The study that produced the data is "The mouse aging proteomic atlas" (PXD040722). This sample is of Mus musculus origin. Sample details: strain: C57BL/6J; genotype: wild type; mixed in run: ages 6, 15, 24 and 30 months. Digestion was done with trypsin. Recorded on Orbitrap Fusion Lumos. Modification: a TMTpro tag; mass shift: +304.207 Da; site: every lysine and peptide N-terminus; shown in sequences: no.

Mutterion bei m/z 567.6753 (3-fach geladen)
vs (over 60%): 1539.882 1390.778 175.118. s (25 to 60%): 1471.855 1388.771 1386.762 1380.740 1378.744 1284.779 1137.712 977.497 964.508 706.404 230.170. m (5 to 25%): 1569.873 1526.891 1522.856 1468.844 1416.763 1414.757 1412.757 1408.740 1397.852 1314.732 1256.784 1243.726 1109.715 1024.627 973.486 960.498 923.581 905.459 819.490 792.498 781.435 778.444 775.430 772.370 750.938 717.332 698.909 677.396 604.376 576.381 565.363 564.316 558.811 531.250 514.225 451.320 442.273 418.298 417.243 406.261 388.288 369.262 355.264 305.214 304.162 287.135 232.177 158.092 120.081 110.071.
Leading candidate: KGETIFIER, 99%
Modified residues: only the fixed ones | Chemical formula: C65[13C]14H131N15[15N]4O21 | Share of listed intensity explained: 36% | Protein: Protein-lysine N-trimethyltransferase SMYD5 (Smyd5, Q3TYX3) | Residues: 44-52
Assigned peaks: Imm-F at 120.08 | y1-NH3 at 158.09 | y1 at 175.12 | y2-NH3 at 287.14 | y2 at 304.16 | cleaved tag at 305.21 | b1^2 at 369.26 | y3 at 417.24 | y4 at 564.32 | y5 at 677.40 | y6 at 778.44 | b3 at 923.58 | y8 at 964.51 | b4 at 1024.63 | a5 at 1109.72 | b5 at 1137.71 | a6 at 1256.78 | b6 at 1284.78 | b7 at 1397.85 | b8 at 1526.89